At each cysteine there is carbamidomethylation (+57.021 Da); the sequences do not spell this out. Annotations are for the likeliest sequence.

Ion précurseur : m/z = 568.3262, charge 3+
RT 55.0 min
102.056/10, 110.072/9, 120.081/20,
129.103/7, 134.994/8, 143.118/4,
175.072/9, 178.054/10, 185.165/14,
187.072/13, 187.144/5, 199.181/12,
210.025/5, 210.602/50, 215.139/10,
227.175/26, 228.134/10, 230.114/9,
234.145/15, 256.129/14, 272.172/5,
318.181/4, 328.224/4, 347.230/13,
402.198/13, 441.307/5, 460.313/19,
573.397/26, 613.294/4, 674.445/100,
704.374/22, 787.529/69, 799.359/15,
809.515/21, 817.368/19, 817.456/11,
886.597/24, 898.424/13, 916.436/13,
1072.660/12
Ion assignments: 234.15: y2 +SK, 347.23: y3 +L, 460.31: y4 +L, 573.40: y5 +L, 674.45: y6 +T, 787.53: y7 +I, 886.60: y8 +V, 1072.66: y10 +GE, 175.07: b2 +SS, 402.20: b4 +VQ, 817.37: b8, 916.44: b9 +V, 129.10: y1-H2O, 256.13: b3-H2O, 613.29: b6-H2O, 799.36: b8-H2O, 898.42: b9-H2O, 187.07: int(GE), 187.14: int(IT-CO), 199.18: int(LL-CO), 215.14: int(IT), 227.18: int(LL), 228.13: int(VQ), 230.11: int(QT), 328.22: int(ITL), 441.31: int(ITLL), 102.06: imm. E
Peptide call: SSVQTQGEVITLLLSK (99%)
Formula: C74H131N19O26
Precursor error: +3.2 ppm
Share of listed intensity explained: 73%
Cleavages seen: 10 of 15
Protein match: Zinc finger protein ZFAT (ZFAT, Q9P243)
Organism: Homo sapiens
Residues whose order the peaks leave open: V3-Q4, T5-Q6, G7-E8, S15-K16

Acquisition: Taxonomy: Homo sapiens. The sample was digested using trypsin. The fragmentation method was HCD.